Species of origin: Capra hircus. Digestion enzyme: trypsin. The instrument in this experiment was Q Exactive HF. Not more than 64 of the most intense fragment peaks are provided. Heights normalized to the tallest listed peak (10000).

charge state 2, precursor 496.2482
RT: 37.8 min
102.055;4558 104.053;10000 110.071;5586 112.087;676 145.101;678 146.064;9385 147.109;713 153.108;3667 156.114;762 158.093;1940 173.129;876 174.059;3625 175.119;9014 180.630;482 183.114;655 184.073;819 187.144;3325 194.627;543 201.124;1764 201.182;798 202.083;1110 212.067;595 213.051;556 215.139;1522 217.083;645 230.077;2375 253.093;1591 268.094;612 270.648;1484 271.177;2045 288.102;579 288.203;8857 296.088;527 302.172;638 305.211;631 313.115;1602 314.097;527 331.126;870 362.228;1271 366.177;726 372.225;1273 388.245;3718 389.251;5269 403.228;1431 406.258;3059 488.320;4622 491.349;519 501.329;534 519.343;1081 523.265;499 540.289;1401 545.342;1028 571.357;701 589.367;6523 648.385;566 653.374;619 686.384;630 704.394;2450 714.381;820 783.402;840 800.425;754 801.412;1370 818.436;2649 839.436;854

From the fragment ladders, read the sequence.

The neutral mass calculated from the precursor m/z 496.2482 and charge 2+ is 990.482 Da.

For the y series, read from the C-terminus and start from water plus a proton (19.018):
y1 175.119: +156.101 = R
y2 288.203: +113.084 = L/I
y3 389.251: +101.048 = T
y4 488.320: +99.069 = V
y5 589.367: +101.047 = T
y6 704.394: +115.027 = D
y7 818.436: +114.042 = N
Intact peptide (MH+) less the final y ion: 173.05 = M with the terminal +42.01

In the b series, reading runs from the N-terminus and begins at a proton (1.007):
b1 174.059: +173.052 = M with the terminal +42.01
b2 288.102: +114.043 = N

Match = [Acetyl]-MNDTVTIR, mass (calc.) = 990.480 Da. Caveat: nothing in these steps tells L from I.

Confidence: 0.99
Assigned peaks: 104.05 [imm. M], 112.09 [imm. R-17], 146.06 [a(1)], 158.09 [y(1)-17], 173.13 [TV-28 internal], 174.06 [b(1)], 175.12 [y(1)], 183.11 [TV-18 internal], 187.14 [TI-28 internal], 201.12 [TV internal], 202.08 [ND-28 internal], 215.14 [TI internal], 217.08 [DT internal], 230.08 [ND internal], 271.18 [y(2)-17], 288.10 [b(2)], 288.20 [y(2)], 302.17 [TVT internal], 313.12 [NDT-18 internal], 331.13 [NDT internal], 372.23 [y(3)-17], 389.25 [y(3)], 488.32 [y(4)], 571.36 [y(5)-18], 589.37 [y(5)], 686.38 [y(6)-18], 704.39 [y(6)], 800.43 [y(7)-18], 801.41 [y(7)-17], 818.44 [y(7)]
Further peaks fit a co-eluting peptide: [iTRAQ8plex]-TLEGELHDLR (3+), giving 403.23 [y(3)], 519.34 [b(2)], 540.29 [y(4)], 648.39 [b(3)], 653.37 [y(5)], 839.44 [y(7)]